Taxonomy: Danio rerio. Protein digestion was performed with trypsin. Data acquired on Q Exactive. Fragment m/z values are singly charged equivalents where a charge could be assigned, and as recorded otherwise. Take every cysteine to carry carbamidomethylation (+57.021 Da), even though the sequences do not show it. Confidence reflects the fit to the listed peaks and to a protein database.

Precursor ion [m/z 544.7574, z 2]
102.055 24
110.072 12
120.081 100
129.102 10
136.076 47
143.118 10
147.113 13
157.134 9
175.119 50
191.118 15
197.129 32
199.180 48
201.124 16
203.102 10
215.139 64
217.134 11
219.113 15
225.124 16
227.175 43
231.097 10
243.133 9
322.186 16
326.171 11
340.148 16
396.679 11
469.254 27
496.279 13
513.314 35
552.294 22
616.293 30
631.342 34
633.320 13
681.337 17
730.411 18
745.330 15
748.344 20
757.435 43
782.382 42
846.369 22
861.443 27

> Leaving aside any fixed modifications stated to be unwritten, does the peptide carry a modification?
Yes, modified as follows: oxidation on M5.

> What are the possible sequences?
ELTEM(+15.99)FFR
Certainty: confident

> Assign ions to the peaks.
175.119 = y1 +R, 322.186 = y2 +F, 469.254 = y3 +F, 616.293 = y4 +M(+15.99), 745.330 = y5 +E, 846.369 = y6 +T, 243.133 = b2 +EL, 552.294 = y4-CH4SO, 681.337 = y5-CH4SO, 782.382 = y6-CH4SO, 225.124 = b2-H2O, 326.171 = b3-H2O, 102.055 = a1, 215.139 = a2, 120.081 = immonium F

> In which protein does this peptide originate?
Titin isoform X1 (ttn.1, A0AC58GHJ4), residues 21870 to 21877.